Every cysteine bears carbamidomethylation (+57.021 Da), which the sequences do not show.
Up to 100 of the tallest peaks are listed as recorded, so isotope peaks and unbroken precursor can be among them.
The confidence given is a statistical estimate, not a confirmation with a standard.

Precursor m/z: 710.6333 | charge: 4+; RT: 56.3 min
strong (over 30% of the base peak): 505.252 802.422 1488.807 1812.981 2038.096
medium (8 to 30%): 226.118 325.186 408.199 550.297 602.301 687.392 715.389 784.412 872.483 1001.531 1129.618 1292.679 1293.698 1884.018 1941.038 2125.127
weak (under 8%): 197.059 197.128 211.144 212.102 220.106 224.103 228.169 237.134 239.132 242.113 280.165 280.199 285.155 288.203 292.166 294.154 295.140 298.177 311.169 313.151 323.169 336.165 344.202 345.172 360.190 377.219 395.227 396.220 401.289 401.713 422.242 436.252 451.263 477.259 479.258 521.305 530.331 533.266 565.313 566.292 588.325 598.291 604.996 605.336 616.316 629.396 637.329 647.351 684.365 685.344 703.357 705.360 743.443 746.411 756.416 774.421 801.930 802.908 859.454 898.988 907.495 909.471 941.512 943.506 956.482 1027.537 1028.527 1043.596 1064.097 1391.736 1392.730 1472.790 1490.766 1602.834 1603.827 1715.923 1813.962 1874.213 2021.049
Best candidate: VHGGGPPISPGAPLNPVYKEENVEILR 99%
Molecular formula: C128H203N35O38
Calculated mass: 2838.5028 Da
Precursor mass error: +0.4 ppm
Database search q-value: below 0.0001
Source protein: C-1-tetrahydrofolate synthase, cytoplasmic (SMACR_06300, A0A8S9A023)
Protein positions: 918-944
Organism: Sordaria macrospora
Observed mass: 2838.504 Da
Assigned peaks: y2 at 288.203; y3 at 401.289; y4 at 530.331; y5 at 629.396; y6 at 743.443; y7 at 872.483; y8 at 1001.531; y9 at 1129.618; y9^2+ at 565.313; y10 at 1292.679; y11 at 1391.736; y12 at 1488.807; y13 at 1602.834; y13^2+ at 801.930; y14 at 1715.923; y15 at 1812.981; y15^3+ at 604.996; y16 at 1884.018; y17 at 1941.038; y18 at 2038.096; y19 at 2125.127; b2 at 237.134; b3 at 294.154; b5 at 408.199; b6 at 505.252; b7 at 602.301; b8 at 715.389; b9 at 802.422; b9^2+ at 401.713; b11 at 956.482; b12 at 1027.537; b17^2+ at 774.421; y18-NH3 at 2021.049; y25-NH3^2+ at 1293.698; b9-H2O at 784.412; a6 at 477.259; a8 at 687.392; int. PV at 197.128; int. PI at 211.144; int. NP at 212.102; int. SPG-H2O at 224.103; int. PGA at 226.118; int. SPG at 242.113; int. PIS-H2O at 280.165; int. YK at 292.166; int. PIS at 298.177; int. NPV at 311.169; int. SPGA at 313.151; int. PGAP at 323.169; int. PLN at 325.186; int. PVY at 360.190; int. PPIS at 395.227; int. APLN at 396.220; int. PLNP at 422.242; int. PGAPL at 436.252; int. PLNPV at 521.305; int. PGAPLN at 550.297; y15^3+ isotope at 605.336; y11 isotope at 1392.730; y13 isotope at 1603.827

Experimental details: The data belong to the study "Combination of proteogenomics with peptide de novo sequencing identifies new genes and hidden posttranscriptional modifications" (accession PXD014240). organism=Sordaria macrospora. Recorded for this sample: strain: R19027 (wild type); genotype: wild type; genome: PRJNA391581; material: mycelium; time: 7 days; medium: BMM liquid medium; method: trypsin digestion, pH 8. Cleaved with trypsin.